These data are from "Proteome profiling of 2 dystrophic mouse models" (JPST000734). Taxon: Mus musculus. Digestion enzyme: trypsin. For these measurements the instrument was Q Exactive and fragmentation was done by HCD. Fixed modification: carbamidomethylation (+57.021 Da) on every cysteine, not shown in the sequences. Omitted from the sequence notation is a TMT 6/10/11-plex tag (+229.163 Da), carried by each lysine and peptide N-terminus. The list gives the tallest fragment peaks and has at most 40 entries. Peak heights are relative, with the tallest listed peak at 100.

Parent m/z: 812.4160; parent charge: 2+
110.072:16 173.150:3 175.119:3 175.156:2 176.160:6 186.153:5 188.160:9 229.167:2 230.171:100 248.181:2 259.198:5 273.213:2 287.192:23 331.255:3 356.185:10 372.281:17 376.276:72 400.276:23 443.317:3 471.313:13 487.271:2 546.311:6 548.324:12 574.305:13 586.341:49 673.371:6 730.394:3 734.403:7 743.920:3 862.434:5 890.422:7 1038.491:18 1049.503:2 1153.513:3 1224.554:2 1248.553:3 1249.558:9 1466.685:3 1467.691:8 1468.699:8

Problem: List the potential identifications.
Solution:
1. GLADSGCWGDK: high, 99%

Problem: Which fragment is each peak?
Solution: tag ion (230.171), a1 (259.198), b1 (287.192), a2 (372.281), y1 (376.276), b2 (400.276), a3 (443.317), b3 (471.313), y3 (548.324), b4 (586.341), b5 (673.371), b6 (730.394), y4 (734.403), a7 (862.434), b7 (890.422), y7 (1038.491), y8 (1153.513), y9 (1224.554), b10 (1248.553)

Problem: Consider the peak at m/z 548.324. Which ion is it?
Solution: The peak at m/z 548.324 is the ion y3, which here means the last 3 residues (GDK), charge 1+.

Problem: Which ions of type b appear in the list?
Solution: b1, b2, b3, b4, b5, b6, b7 and b10.